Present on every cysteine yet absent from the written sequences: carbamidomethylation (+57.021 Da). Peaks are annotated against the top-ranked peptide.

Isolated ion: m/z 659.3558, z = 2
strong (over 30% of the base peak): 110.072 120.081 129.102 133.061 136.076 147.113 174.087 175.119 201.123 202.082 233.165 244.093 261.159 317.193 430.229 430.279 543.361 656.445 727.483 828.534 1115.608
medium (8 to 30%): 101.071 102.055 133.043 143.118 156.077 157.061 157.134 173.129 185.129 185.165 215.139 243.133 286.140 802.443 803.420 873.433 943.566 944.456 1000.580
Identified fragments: 120.081 -> F immonium; 129.102 -> y1-H2O; 147.113 -> y1; 201.123 -> y2-NH3; 233.165 -> a2; 261.159 -> b2; 430.229 -> y4; 873.433 -> y9; 944.456 -> y10
Match: IFIATDGVAPDAK (confidence 0.90)
Modifications: none; Molecular formula: C60H96N14O19; Calculated mass: 1316.6976 Da; Precursor error: -0.4 ppm; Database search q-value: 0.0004; Source protein: 5'-3' exoribonuclease 2 (GL50803_00113365, A0A644F697); Position in protein: 80-92; Protein's organism: Giardia intestinalis

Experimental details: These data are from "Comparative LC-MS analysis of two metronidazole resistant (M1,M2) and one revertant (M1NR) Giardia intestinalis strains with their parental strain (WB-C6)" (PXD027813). Origin (species): Giardia lamblia ATCC 50803. Recorded for this sample: material: trophozoite cells; medium: TYI-S-33; strain: WB-C6; genotype: parental, metronidazole sensitive. Proteins were cut into peptides with trypsin. Run on Q Exactive Plus, fragmented with HCD.